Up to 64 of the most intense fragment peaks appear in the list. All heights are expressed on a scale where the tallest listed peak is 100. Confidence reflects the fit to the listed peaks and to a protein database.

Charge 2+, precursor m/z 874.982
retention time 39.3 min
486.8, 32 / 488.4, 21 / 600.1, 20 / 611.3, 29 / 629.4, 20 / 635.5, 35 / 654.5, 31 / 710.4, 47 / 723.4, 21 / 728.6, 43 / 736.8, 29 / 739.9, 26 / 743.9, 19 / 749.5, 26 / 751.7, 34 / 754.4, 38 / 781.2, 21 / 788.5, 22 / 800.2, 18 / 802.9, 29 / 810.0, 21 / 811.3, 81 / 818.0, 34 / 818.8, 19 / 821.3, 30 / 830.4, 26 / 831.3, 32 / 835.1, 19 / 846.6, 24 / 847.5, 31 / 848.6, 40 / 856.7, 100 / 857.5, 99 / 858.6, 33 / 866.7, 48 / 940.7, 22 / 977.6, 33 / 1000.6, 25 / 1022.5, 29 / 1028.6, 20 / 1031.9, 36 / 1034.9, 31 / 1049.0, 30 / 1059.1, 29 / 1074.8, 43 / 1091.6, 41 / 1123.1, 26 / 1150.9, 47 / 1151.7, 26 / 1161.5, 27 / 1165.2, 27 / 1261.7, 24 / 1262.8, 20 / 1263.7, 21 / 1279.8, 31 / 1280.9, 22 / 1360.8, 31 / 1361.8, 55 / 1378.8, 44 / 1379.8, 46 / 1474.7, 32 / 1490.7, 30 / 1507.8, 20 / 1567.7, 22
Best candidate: LKEVESSNLNFVNKK (confidence 0.99)
Modifications: none
Elemental formula: C77H129N21O25
Intensity explained: 19%
Backbone bonds with an ion: 8 of 14
Neutral mass: 1747.949 Da
Order not fixed by the main ion series: L1-K2, E5-L9
Identified fragments: {"y4": 488.4, "y5": 635.5, "y6": 749.5, "y11": 1279.8, "y12": 1378.8, "y13": 1507.8, "y13^2": 754.4, "b9": 1000.6, "b11": 1261.7, "b12": 1360.8, "b13": 1474.7, "y11 M+1": 1280.9, "y12 M+1": 1379.8}

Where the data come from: This sample is of Clostridioides difficile 050-P50-2011 origin. The sample was digested using trypsin. The measurements used LTQ Orbitrap Elite as the mass spectrometer and CID for fragmentation. The fragment scans are low resolution (about ±0.5 m/z).